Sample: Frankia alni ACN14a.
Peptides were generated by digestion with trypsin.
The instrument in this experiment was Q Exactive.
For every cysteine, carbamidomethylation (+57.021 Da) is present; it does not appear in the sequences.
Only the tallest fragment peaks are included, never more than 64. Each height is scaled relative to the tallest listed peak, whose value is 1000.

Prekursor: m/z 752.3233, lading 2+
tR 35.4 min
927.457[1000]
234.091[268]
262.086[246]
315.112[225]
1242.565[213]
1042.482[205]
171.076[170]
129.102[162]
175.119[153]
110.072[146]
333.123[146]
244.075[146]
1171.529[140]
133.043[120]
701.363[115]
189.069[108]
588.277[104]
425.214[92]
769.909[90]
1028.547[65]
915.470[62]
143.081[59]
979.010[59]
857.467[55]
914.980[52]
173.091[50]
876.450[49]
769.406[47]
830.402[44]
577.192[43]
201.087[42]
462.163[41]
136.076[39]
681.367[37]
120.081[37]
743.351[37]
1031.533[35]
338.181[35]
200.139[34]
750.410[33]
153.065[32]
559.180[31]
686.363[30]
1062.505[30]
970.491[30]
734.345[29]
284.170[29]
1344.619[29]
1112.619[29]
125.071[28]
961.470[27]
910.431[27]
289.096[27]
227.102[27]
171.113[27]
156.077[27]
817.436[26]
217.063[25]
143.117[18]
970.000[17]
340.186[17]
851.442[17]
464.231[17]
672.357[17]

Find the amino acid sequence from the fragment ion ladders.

Precursor m/z = 752.3233, charge = 2+, neutral mass = 1502.632 Da.

The y ladder begins at 19.018 (water plus a proton) and is read from the C-terminus:
y1 175.119: +156.101 = R
y2 338.181: +163.062 = Y
y3 425.214: +87.033 = S
y4 588.277: +163.063 = Y
y5 701.363: +113.086 = L/I
y6 830.402: +129.039 = E
y7 927.457: +97.055 = P
y8 1042.482: +115.025 = D
y9 1171.529: +129.047 = E
y10 1242.565: +71.036 = A
Last y ion to MH+: 261.07 = possibly C(+57.02) + T, or M(+15.99) + N (order not shown)

b ladder (N-terminus first), start = proton (1.007):
b2 262.086: +261.079 = possibly C(+57.02) + T, or M(+15.99) + N (order not shown)
b3 333.123: +71.037 = A
b4 462.163: +129.040 = E
b5 577.192: +115.029 = D

These singly charged ions give only part of the sequence: (261.079 Da)AEDPELYSYR. Each L may be isoleucine.

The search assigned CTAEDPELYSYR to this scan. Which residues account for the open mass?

C[Carbamidomethyl]T accounts for the 261.079 gap (calc. 261.078).
Total: 1502.635 Da calculated, 1502.632 Da from the precursor.

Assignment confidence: 99%
Fragment assignments: 133.043 (a1+), 136.076 (immonium Y), 173.091 (int(TA)), 175.119 (y1+), 201.087 (int(AE)), 227.102 (int(PE)), 234.091 (a2+), 244.075 (b2-H2O+), 262.086 (b2+), 315.112 (b3-H2O+), 333.123 (b3+), 338.181 (y2+), 340.186 (int(PEL)), 425.214 (y3+), 462.163 (b4+), 464.231 (y7++), 559.180 (b5-H2O+), 577.192 (b5+), 588.277 (y4+), 701.363 (y5+), 830.402 (y6+), 910.431 (y7-NH3+), 927.457 (y7+), 1042.482 (y8+), 1171.529 (y9+), 1242.565 (y10+)